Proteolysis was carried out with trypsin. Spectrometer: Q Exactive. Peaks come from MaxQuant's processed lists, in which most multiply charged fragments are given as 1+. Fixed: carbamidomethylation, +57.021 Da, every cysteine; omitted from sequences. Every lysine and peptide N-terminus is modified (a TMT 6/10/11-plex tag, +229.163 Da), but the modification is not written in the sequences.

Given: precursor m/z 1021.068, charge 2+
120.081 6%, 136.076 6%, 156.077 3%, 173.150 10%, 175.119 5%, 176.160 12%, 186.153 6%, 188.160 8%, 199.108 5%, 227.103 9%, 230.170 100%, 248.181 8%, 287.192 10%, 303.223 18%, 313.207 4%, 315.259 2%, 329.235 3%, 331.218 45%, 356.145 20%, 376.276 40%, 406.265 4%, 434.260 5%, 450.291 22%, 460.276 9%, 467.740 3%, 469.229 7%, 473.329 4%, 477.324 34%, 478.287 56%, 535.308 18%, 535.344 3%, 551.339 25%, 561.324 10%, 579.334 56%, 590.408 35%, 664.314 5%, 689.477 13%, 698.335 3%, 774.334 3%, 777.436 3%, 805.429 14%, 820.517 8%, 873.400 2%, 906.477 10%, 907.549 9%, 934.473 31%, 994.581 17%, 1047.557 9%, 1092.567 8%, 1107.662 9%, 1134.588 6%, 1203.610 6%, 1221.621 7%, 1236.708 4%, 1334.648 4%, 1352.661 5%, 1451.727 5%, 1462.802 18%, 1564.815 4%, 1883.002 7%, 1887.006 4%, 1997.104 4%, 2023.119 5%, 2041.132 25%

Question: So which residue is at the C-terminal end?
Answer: That is lysine (K).

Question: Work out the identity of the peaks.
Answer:
- 376.276: y1
- 477.324: y2
- 590.408: y3
- 689.477: y4
- 820.517: y5
- 907.549: y6
- 994.581: y7
- 1107.662: y8
- 1236.708: y9
- 1462.802: y11
- 331.218: b1
- 478.287: b2
- 579.334: b3
- 805.429: b5
- 934.473: b6
- 1047.557: b7
- 1134.588: b8
- 1221.621: b9
- 1352.661: b10
- 1451.727: b11
- 1564.815: b12
- 460.276: b2-H2O
- 561.324: b3-H2O
- 1203.610: b9-H2O
- 1334.648: b10-H2O
- 303.223: a1
- 450.291: a2
- 551.339: a3
- 777.436: a5
- 906.477: a6
- 2041.132: parent
- 199.108: int. TP
- 227.103: int. PE
- 356.145: int. PEE
- 469.229: int. PEEI
- 120.081: immonium F
- 230.170: intact tag

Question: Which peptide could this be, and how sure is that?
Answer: TFTPEEISSMVLTK
Match confidence: almost certain

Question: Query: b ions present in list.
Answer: b1, b2, b3, b5, b6, b7, b8, b9, b10, b11 and b12.

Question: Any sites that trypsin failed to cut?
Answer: Zero missed sites.

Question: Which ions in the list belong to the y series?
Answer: y1, y2, y3, y4, y5, y6, y7, y8, y9 and y11.

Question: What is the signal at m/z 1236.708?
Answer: Identity of m/z 1236.708: y9 - the last 9 residues (EISSMVLTK), charge 1+.